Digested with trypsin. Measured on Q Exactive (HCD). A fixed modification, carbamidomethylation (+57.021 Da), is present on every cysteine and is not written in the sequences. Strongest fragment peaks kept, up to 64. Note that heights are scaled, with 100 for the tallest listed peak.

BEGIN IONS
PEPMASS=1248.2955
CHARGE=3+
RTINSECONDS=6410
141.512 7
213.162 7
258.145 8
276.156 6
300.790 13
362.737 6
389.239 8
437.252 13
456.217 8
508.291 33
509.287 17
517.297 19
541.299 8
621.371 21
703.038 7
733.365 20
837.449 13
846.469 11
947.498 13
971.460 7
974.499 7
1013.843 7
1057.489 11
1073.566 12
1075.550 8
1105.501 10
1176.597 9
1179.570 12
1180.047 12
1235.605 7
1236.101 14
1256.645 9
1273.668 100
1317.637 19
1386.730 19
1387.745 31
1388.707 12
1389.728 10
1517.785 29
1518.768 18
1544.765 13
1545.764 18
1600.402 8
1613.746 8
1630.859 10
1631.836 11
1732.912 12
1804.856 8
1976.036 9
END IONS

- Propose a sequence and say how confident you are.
  1. VISHAISEHVEDAGVHSGDATLMLPTQTISQ(deam)GAIEK - 0.95

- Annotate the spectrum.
  y2 = 276.156 | y3 = 389.239 | y5 = 517.297 | y7 = 733.365 | y8 = 846.469 | y9 = 947.498 | y10 = 1075.550 | y11 = 1176.597 | y12 = 1273.668 | y13 = 1386.730 | y14 = 1517.785 | y15 = 1630.859 | b2 = 213.162 | b4 = 437.252 | b5 = 508.291 | b6 = 621.371 | b8 = 837.449 | b9 = 974.499 | b10 = 1073.566 | b12 = 1317.637 | b13 = 1388.707 | b15 = 1544.765 | b24²⁺ = 1235.605 | y2-H2O = 258.145 | y12-NH3 = 1256.645 | internal PTQTI = 541.299 | b24²⁺ M+1 = 1236.101 | y13 M+1 = 1387.745 | b15 M+1 = 1545.764